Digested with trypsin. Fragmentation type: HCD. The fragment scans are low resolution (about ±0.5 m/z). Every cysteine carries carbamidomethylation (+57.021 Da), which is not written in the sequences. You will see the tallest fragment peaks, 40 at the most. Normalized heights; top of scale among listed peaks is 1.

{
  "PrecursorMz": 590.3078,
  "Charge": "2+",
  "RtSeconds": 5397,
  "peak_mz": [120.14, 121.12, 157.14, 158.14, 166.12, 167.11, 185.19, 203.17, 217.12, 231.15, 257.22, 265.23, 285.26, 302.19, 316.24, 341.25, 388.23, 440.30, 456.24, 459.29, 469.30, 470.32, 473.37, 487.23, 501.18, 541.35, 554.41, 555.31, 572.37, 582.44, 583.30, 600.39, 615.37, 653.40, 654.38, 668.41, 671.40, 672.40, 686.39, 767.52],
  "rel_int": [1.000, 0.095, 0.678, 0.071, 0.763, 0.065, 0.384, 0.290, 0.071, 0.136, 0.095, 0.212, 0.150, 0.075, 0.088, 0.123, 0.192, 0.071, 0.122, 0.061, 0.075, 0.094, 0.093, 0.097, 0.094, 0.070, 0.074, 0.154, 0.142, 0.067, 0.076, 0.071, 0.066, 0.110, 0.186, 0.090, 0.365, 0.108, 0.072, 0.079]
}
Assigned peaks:
120.14	imm F
166.12	y(1)
157.14	a(2)
185.19	b(2)
671.40	b(7)
265.23	y(2)
654.38	b(7)-NH3
653.40	b(7)-H2O
672.40	b(7) isotope
767.52	b(8)-NH3
Leading candidate: AIVDTNGIMVF, probability 0.75
Neutral mass: 1178.601 Da